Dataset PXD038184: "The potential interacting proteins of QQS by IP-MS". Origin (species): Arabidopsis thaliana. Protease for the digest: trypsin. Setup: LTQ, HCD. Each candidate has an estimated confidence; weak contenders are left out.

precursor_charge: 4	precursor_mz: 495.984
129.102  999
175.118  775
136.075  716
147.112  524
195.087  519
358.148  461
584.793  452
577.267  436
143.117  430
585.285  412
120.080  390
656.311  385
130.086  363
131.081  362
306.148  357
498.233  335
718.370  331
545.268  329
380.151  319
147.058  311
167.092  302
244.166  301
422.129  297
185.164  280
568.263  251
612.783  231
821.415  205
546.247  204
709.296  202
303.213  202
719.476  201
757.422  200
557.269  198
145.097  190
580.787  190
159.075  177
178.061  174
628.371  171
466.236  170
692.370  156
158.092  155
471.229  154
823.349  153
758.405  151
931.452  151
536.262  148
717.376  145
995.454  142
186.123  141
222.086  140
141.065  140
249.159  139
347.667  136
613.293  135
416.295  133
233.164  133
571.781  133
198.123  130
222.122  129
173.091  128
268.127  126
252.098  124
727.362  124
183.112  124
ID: GHYLNATAGTC[+71.0371]EEM[+15.9949]IKR (0.45); else GHYLNATAGTC[+71.0371]EEM[+15.9949]LKR (0.45)
These differ only by I and L, which have the same mass.
Precursor neutral mass: 1979.907 Da
Matched peaks (best match):
175.12 → y1+
136.08 → Imm-Y
195.09 → b2+
358.15 → b3+
577.27 → y9++
656.31 → b6+
498.23 → y7++
545.27 → y9-CH4SO++
167.09 → a2+
568.26 → y9-H2O++
612.78 → y10++
821.42 → y6+
303.21 → y2+
580.79 → y10-CH4SO++
628.37 → y5-CH4SO+
466.24 → y7-CH4SO++
692.37 → y5+
158.09 → y1-NH3+
471.23 → b4+
995.45 → y7+
416.30 → y3+